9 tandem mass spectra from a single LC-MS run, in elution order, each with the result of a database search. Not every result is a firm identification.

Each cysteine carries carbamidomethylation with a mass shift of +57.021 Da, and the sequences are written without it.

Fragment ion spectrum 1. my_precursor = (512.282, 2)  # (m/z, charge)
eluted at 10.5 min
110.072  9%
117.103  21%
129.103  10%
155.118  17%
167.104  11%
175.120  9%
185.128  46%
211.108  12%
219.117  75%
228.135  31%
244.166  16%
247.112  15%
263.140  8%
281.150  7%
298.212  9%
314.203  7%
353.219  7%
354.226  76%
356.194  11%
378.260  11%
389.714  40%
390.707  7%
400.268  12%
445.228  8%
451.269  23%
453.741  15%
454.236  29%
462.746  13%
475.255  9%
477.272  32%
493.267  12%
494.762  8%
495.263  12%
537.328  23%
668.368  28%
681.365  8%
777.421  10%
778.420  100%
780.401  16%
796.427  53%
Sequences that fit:
* VQQMHRPK (0.99)
Theoretical neutral mass: 1022.5444 Da
Bond coverage: 6 of 7
Source protein: Ataxin-3 (ATXN3, P54252)
Neutral mass: 1022.549 Da
Peak assignments:
y6	796.43
b2	228.14
y7-NH3(2+)	454.24
y5	668.37
y4	537.33
y2	244.17
b6	780.40
y7(2+)	462.75
b2-NH3	211.11
y3	400.27
b3	356.19
y1-H2O	129.10
H immonium	110.07

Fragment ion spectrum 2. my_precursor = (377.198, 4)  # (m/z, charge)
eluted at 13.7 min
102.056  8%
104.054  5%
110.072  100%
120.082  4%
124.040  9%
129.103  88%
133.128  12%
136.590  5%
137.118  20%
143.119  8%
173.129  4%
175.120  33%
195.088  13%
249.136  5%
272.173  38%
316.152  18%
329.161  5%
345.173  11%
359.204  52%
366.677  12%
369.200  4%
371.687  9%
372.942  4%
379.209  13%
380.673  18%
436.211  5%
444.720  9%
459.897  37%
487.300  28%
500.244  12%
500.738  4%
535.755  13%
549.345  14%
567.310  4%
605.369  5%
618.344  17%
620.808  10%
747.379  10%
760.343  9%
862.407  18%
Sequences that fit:
* KHGLAHDEMKSPR (0.99)
Theoretical neutral mass: 1504.7569 Da
Bond coverage: 11 of 12
Source protein: Thyroid hormone receptor-associated protein 3 (THRAP3, Q9Y2W1)
Neutral mass: 1504.763 Da
Peak assignments:
H immonium	110.07
y3	359.20
y2	272.17
y12(3+)	459.90
y1	175.12
y4	487.30
y7	862.41
y5	618.34
internal HG	195.09
y9(2+)	535.76
internal HGLA	379.21
y8(2+)	500.24
y12(4+)	345.17
y11(2+)	620.81
y6	747.38
b8(2+)	444.72
b7-NH3(2+)	371.69
E immonium	102.06
M immonium	104.05
b2-NH3	249.14
y2(2+)	136.59
b8-NH3(2+)	436.21
precursor-NH3(4+)	372.94

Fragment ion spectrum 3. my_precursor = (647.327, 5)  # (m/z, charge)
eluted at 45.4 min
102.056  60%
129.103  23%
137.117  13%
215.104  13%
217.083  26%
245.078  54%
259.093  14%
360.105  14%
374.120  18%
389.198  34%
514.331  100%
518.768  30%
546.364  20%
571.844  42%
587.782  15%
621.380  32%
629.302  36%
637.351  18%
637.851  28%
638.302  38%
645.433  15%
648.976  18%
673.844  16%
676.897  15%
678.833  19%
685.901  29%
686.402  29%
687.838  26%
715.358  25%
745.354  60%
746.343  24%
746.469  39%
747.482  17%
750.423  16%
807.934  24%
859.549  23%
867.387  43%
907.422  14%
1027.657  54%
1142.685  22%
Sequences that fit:
* TMRPTQKDSETVDEDEEVDPALTVGTIKK (0.99)
Theoretical neutral mass: 3231.5817 Da
Bond coverage: 14 of 28
Source protein: Protein RRP5 homolog (PDCD11, Q14690)
Neutral mass: 3231.599 Da
Peak assignments:
y10(2+)	514.33
E immonium	102.06
b13(2+)	745.35
y10	1027.66
internal DE	245.08
b15(2+)	867.39
y11(2+)	571.84
b11(2+)	638.30
b11-H2O(2+)	629.30
b3	389.20
y12(2+)	621.38
y13(2+)+i	686.40
y13(2+)	685.90
internal SE	217.08
b12(2+)	687.84
b6	715.36
y15(2+)	807.93
y1-H2O	129.10
y11	1142.69
y5	546.36
b12-H2O(2+)	678.83
internal EDE	374.12
y14(2+)	750.42
y13-H2O(2+)	676.90
y6	645.43
b10(2+)	587.78
internal EE	259.09
internal DED	360.11
internal VD	215.10

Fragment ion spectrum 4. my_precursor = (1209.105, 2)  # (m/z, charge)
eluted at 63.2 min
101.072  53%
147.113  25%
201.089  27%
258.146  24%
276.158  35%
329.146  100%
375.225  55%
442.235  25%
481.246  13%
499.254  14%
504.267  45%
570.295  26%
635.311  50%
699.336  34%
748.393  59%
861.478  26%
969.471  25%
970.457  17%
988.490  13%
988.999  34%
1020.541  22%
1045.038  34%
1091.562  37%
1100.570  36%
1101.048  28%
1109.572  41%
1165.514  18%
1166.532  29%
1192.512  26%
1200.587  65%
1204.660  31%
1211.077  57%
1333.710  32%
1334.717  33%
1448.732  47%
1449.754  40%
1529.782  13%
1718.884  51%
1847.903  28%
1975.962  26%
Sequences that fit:
* AEQLGAEGNVDESQKILMEVEK (0.99)
Theoretical neutral mass: 2416.1792 Da
Bond coverage: 16 of 21
Source protein: Putative RNA-binding protein Luc7-like 1 (LUC7L, Q9NQ29)
Neutral mass: 2416.195 Da
Peak assignments:
b3	329.15
precursor-NH3(2+)	1200.59
y6	748.39
y3	375.23
Q immonium	101.07
y15	1718.88
y5	635.31
y12	1448.73
y4	504.27
y2	276.16
y19(2+)	1045.04
b7	699.34
y11+i	1334.72
y11	1333.71
y10	1204.66
y16	1847.90
b2	201.09
y7	861.48
b6	570.30
y18	1975.96
b4	442.24
b10	969.47
y1	147.11
y2-H2O	258.15
b5	499.25
y18(2+)	988.49
b5-H2O	481.25
y13-H2O	1529.78

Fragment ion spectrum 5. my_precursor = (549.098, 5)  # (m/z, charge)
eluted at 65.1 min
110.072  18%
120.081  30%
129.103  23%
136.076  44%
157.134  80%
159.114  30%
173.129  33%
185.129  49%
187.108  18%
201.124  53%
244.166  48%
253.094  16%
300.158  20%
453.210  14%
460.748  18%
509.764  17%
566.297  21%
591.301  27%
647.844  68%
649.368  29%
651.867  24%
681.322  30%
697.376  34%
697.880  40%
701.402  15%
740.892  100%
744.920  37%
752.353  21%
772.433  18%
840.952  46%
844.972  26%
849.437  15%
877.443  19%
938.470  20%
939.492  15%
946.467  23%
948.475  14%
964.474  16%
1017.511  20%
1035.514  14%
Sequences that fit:
* LADISLHDPVSISVLDKSHDQLNPK (0.90)
Theoretical neutral mass: 2740.4396 Da
Bond coverage: 9 of 24
Source protein: ATP-dependent DNA helicase DDX31 (DDX31, Q9H8H2)
Neutral mass: 2740.454 Da
Peak assignments:
y13(2+)	740.89
a2	157.13
y11(2+)	647.84
internal IS	201.12
b2	185.13
y2	244.17
y15(2+)	840.95
y12(2+)+i	697.88
y12(2+)	697.38
internal IS-CO	173.13
internal VS-CO	159.11
y10(2+)	591.30
y1-H2O	129.10
y8	938.47
b3	300.16
internal VS	187.11
H immonium	110.07
internal HD	253.09
internal SLHD	453.21

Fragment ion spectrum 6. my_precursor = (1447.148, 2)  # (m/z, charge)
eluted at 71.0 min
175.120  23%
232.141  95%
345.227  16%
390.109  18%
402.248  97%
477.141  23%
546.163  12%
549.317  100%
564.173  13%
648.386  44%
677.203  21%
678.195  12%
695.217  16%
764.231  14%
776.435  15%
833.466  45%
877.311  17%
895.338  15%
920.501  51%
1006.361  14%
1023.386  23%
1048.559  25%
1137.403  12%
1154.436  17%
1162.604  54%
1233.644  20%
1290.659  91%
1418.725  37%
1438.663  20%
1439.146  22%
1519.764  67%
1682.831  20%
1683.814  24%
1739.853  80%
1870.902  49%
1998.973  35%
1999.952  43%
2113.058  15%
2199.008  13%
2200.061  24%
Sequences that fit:
* CDNSSMSLQMGYTQGANQSGQVFGLGR (0.99)
Theoretical neutral mass: 2892.2589 Da
Bond coverage: 22 of 26
Source protein: Calponin-2 (CNN2, Q99439)
Neutral mass: 2892.281 Da
Peak assignments:
y5	549.32
y4	402.25
y2	232.14
y13	1290.66
y17	1739.85
y15	1519.76
y11	1162.60
y9	920.50
y18	1870.90
y8	833.47
y6	648.39
y14	1418.73
y19	1998.97
y10	1048.56
b4	477.14
y1	175.12
b9	1023.39
b6-H2O	677.20
y16	1682.83
y12	1233.64
b3	390.11
b10	1154.44
y3	345.23
b6	695.22
b8	895.34
b7-H2O	764.23
b9-NH3	1006.36
b5	564.17
b6-NH3	678.20
b5-H2O	546.16
b10-NH3	1137.40

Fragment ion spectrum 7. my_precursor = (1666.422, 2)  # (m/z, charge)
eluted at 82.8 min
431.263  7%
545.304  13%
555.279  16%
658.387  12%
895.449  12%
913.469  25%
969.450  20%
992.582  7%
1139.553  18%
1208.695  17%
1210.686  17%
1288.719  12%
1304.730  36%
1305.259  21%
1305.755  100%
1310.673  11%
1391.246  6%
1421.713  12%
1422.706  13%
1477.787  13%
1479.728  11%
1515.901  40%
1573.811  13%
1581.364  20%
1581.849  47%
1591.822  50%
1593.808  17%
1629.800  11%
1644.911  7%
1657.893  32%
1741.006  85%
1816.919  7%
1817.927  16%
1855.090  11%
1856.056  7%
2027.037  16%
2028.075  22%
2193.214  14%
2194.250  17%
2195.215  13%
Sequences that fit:
* GIPLATGDTSPEPELLPGAPLPPPKEVINGNIK (0.90)
Theoretical neutral mass: 3330.8075 Da
Bond coverage: 10 of 32
Source protein: Eukaryotic translation initiation factor 3 subunit G (EIF3G, O75821)
Neutral mass: 3330.829 Da
Peak assignments:
y12	1305.76
y17	1741.01
b16	1591.82
y14	1515.90
precursor-NH3(2+)	1657.89
b10	913.47
y31(2+)	1581.36
b12	1139.55
y11	1208.70
b21	2027.04
internal PLATGD	555.28
b16-H2O	1573.81
y5	545.30
b10-H2O	895.45
y12-NH3	1288.72
y6	658.39
b19	1816.92
y4	431.26

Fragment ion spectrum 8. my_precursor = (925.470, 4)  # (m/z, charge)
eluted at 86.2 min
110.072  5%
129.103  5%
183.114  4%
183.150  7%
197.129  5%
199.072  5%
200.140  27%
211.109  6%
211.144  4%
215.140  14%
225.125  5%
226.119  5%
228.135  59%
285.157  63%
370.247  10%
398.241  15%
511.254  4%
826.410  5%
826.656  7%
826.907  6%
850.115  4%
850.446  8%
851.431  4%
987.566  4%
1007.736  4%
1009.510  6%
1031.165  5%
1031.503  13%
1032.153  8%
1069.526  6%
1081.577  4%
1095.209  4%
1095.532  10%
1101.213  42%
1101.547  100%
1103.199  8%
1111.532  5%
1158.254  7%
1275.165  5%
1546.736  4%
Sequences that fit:
* NLGIPLGQDAEEKIFTTGDVNKDGKLDFEEFMK (0.60)
Neutral mass: 3697.851 Da
Peak assignments:
y29(3+)+i	1101.55
b3	285.16
b2	228.14
y29(3+)	1101.21
a2	200.14
b4	398.24
y27(3+)+i	1031.50
a4	370.25
internal IP-CO	183.15
b2-NH3	211.11
y27(3+)	1031.17
y1-H2O	129.10
internal PLGQD	511.25
internal IP	211.14

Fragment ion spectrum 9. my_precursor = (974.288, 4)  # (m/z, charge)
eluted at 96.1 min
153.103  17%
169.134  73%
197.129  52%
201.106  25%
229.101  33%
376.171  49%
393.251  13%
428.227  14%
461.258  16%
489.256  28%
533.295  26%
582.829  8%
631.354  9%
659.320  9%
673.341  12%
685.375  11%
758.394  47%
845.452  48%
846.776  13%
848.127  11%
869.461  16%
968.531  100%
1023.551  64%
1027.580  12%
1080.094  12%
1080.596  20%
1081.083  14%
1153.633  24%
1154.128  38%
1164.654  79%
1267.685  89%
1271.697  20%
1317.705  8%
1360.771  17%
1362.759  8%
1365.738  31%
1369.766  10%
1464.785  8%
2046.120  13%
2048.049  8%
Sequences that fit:
* VPVPFSMPIPVPVPMFLPTTLESTDKIVETIEELK (0.85)
Theoretical neutral mass: 3893.0862 Da
Bond coverage: 9 of 34
Source protein: Zinc finger MYM-type protein 3 (ZMYM3, Q14202)
Neutral mass: 3893.123 Da
Peak assignments:
b9	968.53
y22(2+)	1267.69
b11	1164.65
a2	169.13
y18(2+)	1023.55
b2	197.13
internal PMF	376.17
y22(3+)	845.45
b7	758.39
y20(2+)+i	1154.13
internal MP	229.10
y24(2+)	1365.74
internal PMFL	489.26
internal MP-CO	201.11
y20(2+)	1153.63
y19(2+)+i	1080.60
b13	1360.77
b4	393.25
y19(2+)	1080.09
internal PFSMPI	673.34
internal PVPMFL	685.38

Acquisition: Species sampled: Homo sapiens. Sample conditions: extract: whole proteome; method: triplex SILAC (light/medium/heavy), basic reversed-phase fractionation, Q Exactive; silac mix: light DMSO, medium lenalidomide 1 uM, heavy lenalidomide 10 uM; fraction: 13. Digested with trypsin. MS2 fragmentation method: HCD.